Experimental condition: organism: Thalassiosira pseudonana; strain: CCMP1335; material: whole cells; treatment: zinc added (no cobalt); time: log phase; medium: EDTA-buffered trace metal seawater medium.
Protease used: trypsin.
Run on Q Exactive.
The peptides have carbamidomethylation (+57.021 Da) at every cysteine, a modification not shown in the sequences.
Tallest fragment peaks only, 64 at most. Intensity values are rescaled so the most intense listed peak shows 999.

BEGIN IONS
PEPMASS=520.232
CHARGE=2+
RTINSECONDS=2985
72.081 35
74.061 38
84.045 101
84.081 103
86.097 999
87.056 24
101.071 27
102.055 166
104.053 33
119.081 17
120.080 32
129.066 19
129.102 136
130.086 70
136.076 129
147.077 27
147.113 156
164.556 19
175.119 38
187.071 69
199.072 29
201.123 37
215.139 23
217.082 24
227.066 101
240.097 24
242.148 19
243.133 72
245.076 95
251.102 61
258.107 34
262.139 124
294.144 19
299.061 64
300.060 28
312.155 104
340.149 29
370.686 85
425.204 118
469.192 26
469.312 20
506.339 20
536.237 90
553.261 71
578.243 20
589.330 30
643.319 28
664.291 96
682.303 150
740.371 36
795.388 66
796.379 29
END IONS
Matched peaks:
y1 +K	147.113
y2 +D	262.139
y3 +Y	425.204
y4 +Q	553.261
y5 +E	682.303
y6 +I	795.388
b2 +ED	245.076
y1-H2O	129.102
y1-NH3	130.086
y4-NH3	536.237
y5-H2O	664.291
b2-H2O	227.066
b3-H2O	340.149
b4-H2O	469.192
a1	102.055
a2	217.082
int(IE-CO)	215.139
int(EQ-H2O)	240.097
int(IE)	243.133
int(EQ)	258.107
immonium E-H2O	84.045
immonium K-NH3	84.081
immonium L/I	86.097
immonium Q	101.071
immonium Y	136.076
Match: EDIEQYDK
Confidence: 0.99
Competing matches: none in contention
Formula: C44H66N10O19
Calculated monoisotopic mass: 1038.4506 Da
Cleavages seen: 6 of 7
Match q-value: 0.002
Precursor neutral mass: 1038.449 Da
Order not shown by the fragments: E1-D2